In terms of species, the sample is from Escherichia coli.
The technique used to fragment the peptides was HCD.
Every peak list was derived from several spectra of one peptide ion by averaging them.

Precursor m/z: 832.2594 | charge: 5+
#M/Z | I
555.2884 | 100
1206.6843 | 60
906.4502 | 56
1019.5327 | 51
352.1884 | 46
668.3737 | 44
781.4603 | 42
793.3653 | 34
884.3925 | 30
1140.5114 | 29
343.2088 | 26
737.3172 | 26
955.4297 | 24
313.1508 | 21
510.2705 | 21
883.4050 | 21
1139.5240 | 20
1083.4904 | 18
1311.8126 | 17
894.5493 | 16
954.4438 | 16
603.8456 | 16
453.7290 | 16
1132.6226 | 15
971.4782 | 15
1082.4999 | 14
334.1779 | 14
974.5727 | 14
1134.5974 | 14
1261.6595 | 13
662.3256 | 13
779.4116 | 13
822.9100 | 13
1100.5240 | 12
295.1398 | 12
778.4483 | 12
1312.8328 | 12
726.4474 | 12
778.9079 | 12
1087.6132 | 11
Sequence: RFDTAAMLILEANN(+0.98)TIAPVPKPGTTITIPSQLLLPDAPR, uncertain / RFDTAAMLILEAN(+0.98)NTIAPVPKPGTTITIPSQLLLPDAPR, uncertain
Too few site-determining ions to place the modification firmly.
Protein: Probable L,D-transpeptidase YnhG (ynhG, P76193) | Residues: 57-95 | Species: Escherichia coli
Peak assignments (best match): 295.1398 -> int. PSQ-H2O, 313.1508 -> int. PSQ, 343.2088 -> y3, 453.7290 -> b8^2+, 510.2705 -> b9^2+, 555.2884 -> y5, 603.8456 -> y11^2+, 662.3256 -> b6, 668.3737 -> y6, 781.4603 -> y7, 793.3653 -> b7, 822.9100 -> b15-H2O^2+, 894.5493 -> y8, 906.4502 -> b8, 1019.5327 -> b9, 1132.6226 -> b10, 1134.5974 -> b21^2+, 1206.6843 -> y11, 1261.6595 -> b11